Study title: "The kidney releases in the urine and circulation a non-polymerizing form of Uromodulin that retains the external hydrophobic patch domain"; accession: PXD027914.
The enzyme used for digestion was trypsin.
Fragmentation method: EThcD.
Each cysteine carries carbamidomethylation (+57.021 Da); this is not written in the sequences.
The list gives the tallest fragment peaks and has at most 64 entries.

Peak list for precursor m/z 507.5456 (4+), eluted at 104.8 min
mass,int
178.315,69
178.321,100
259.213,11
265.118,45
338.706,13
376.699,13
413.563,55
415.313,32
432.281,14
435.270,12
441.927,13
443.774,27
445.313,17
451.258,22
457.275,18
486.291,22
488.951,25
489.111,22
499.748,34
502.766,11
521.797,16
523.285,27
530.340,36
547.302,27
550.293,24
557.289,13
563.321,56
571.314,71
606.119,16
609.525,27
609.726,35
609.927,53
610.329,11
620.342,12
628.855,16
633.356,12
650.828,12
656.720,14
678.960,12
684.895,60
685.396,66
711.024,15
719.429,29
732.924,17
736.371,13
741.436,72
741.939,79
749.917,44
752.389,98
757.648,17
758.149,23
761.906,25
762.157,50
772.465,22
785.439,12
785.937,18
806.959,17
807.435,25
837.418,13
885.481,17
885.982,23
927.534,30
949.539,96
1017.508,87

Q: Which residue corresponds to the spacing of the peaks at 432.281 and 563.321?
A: The gap equals 131.040 and corresponds to methionine (M), which has a residue mass of 131.040.

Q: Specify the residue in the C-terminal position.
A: K = lysine.

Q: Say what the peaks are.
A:
432.281  y4
563.321  y5 +M
338.706  y6(2+) +I
443.774  y8(2+) +PI
547.302  z5
628.855  z12(2+)
685.396  z13(2+) +L
749.917  z14(2+) +E
807.435  z15(2+) +D
885.481  z16(2+) +R
571.314  b10(2+)
413.563  b11(3+) +P
451.258  b12(3+) +I
732.924  b13(2+) +I
488.951  b13(3+)
259.213  c2 +LK
415.313  c3 +R
530.340  c4 +D
772.465  c6 +EL
523.285  c9(2+) +TGD
684.895  c12(2+) +IPI
741.436  c13(2+) +I
806.959  c14(2+) +M
949.539  c17(2+) +LTA
741.939  c13(2+)+i
885.982  z16(2+)+i

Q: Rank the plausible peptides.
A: LKRDELTGDIPIIMLTAK - 99%

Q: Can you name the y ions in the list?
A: y4, y5, y6 and y8.

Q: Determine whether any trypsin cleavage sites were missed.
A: After K2 and R3; 2 in total.

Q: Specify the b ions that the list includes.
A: b10, b11, b12 and b13.

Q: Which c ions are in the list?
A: c2, c3, c4, c6, c9, c12, c13, c14 and c17.